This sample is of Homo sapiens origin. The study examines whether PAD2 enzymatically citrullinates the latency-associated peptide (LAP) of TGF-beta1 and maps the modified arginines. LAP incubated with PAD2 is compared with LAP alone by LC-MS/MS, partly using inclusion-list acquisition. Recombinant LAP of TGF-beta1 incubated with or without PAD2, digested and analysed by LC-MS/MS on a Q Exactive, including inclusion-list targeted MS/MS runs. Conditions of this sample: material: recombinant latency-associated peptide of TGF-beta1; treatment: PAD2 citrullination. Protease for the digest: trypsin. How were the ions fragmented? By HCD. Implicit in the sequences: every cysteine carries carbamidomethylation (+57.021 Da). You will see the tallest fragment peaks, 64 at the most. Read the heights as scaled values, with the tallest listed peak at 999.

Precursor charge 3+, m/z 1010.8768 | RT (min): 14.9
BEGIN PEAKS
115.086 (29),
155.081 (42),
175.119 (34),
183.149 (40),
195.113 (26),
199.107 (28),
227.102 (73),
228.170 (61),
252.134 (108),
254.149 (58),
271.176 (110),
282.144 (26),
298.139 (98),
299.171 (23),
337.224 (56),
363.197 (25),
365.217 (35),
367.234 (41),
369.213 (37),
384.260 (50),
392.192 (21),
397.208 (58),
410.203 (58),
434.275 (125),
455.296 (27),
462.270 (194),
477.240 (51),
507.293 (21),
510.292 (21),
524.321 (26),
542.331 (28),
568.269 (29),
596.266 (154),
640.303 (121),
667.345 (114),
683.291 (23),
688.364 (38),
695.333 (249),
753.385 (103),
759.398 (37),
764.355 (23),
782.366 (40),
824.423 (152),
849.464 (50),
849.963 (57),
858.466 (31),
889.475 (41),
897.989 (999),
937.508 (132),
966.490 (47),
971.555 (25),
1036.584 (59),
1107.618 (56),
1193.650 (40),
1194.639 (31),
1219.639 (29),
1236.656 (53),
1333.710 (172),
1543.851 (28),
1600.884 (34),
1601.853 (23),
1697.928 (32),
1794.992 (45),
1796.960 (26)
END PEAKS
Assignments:
m/z 175.119: y1 +R
m/z 363.197: y3 +ST
m/z 477.240: y4 +N
m/z 640.303: y5 +Y
m/z 753.385: y6 +L
m/z 824.423: y7 +A
m/z 937.508: y8 +L
m/z 1036.584: y9 +V
m/z 1107.618: y10 +A
m/z 1543.851: y14
m/z 1600.884: y15 +G
m/z 271.176: b2 +LR(cit)
m/z 384.260: b3 +L
m/z 455.296: b4 +A
m/z 542.331: b5 +S
m/z 1236.656: b12
m/z 1333.710: b13 +P
m/z 1697.928: b17
m/z 849.464: b17²⁺
m/z 1794.992: b18 +P
m/z 897.989: b18²⁺
m/z 254.149: b2-NH3
m/z 367.234: b3-NH3
m/z 524.321: b5-H2O
m/z 1219.639: b12-NH3
m/z 889.475: b18-NH3²⁺
m/z 155.081: internal PG
m/z 195.113: internal PP
m/z 199.107: internal PE-CO
m/z 227.102: internal PE
m/z 252.134: internal PPG
m/z 282.144: internal SPP
m/z 298.139: internal PEA
m/z 365.217: internal PGPL
m/z 369.213: internal LASP
m/z 397.208: internal PEAV
m/z 410.203: internal PPSQ
m/z 462.270: internal PPGPL
m/z 510.292: internal PEAVL
m/z 596.266: internal PPSQGE
m/z 849.963: b17²⁺ 13C
Best candidate: LR(cit)LASPPSQGEVPPGPLPEAVLALYNSTR
Conf.: 99%
Alternatives: nothing close
Modifications: citrullination on R2
Chemical formula: C136H220N36O42
Precursor mass error: -3.3 ppm
Protein: Transforming growth factor beta-1 proprotein (TGFB1, P01137)
Position in protein: 57-85
Protein's organism: Homo sapiens
Observed mass: 3029.609 Da
Residues whose order the peaks leave open: L1-R2, P6-V12, P16-L17, S27-T28